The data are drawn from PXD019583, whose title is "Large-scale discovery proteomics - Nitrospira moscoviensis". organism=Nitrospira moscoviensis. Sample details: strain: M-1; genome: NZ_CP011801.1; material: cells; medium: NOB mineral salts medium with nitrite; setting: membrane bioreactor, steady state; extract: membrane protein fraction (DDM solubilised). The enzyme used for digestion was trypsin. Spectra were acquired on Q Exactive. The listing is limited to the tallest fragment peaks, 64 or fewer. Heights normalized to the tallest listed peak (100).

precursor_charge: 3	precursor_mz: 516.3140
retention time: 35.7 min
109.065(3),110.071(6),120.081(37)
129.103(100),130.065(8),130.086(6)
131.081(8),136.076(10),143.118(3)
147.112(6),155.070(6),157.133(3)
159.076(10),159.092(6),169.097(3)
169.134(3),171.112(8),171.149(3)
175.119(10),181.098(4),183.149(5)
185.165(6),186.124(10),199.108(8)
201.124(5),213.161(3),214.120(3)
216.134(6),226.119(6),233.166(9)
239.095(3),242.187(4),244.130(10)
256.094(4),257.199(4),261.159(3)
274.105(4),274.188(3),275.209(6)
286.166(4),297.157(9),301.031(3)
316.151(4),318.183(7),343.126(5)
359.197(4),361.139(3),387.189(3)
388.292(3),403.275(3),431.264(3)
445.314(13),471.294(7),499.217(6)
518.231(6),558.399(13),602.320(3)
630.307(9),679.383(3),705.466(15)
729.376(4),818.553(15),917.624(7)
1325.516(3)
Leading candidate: [Carbamidomethyl]-VSASDLVLFLGLKK [75%]
Assignments: immonium F at 120.081; a1 at 129.103; y1-NH3 at 130.086; internal SA-CO at 131.081; internal LG-CO at 143.118; y1 at 147.112; internal SA at 159.076; internal LG at 171.112; internal LV-CO at 185.165; internal LV at 213.161; a2 at 216.134; b2-H2O at 226.119; internal LF-CO at 233.166; internal LK at 242.187; b2 at 244.130; internal ASD-H2O at 256.094; y2-H2O at 257.199; internal LF at 261.159; internal ASD at 274.105; y2 at 275.209; b3-H2O at 297.157; internal SDL at 316.151; internal FLG at 318.183; internal ASDL at 387.189; y3 at 388.292; internal LFLG at 431.264; y4 at 445.314; b5-H2O at 499.217; y5 at 558.399; a6 at 602.320; b6 at 630.307; y6 at 705.466; b7 at 729.376; y7 at 818.553; y8 at 917.624